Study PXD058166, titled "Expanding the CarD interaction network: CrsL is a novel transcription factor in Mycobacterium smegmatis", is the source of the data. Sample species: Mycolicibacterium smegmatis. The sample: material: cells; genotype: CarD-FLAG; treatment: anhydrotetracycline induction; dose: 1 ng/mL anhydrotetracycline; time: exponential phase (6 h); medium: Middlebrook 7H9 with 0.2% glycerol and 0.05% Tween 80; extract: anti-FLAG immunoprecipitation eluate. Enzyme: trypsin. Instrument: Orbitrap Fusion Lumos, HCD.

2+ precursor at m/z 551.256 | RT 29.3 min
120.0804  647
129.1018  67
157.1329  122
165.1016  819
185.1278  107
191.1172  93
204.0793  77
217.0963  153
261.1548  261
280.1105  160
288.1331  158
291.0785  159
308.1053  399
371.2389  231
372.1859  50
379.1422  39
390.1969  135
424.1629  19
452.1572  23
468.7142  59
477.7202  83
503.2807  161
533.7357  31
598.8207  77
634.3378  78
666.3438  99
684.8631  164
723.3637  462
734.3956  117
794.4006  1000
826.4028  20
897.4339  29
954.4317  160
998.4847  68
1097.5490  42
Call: FC[+57.0215]AGYLEGGK - 0.99
Elemental formula: C49H72N12O15S | Theoretical neutral mass: 1100.4961 Da | Explained intensity: 60% | Cleavages seen: 7 of 9 | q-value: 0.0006 | From protein: Serine protease 1 (PRSS1, P00760) | Residues: 184-193 | Precursor neutral mass: 1100.497 Da | Specificity: one end was not made by the enzyme
Ions assigned:
y3: 261.1548
y4: 390.1969
y5: 503.2807
y6: 666.3438
y7: 723.3637
y8: 794.4006
y9: 954.4317
y9²⁺: 477.7202
b2: 308.1053
b3: 379.1422
y1-H2O: 129.1018
y4-H2O: 372.1859
y9-H2O²⁺: 468.7142
a2: 280.1105
int. C[+57.0215]AGY: 452.1572
immonium F: 120.0804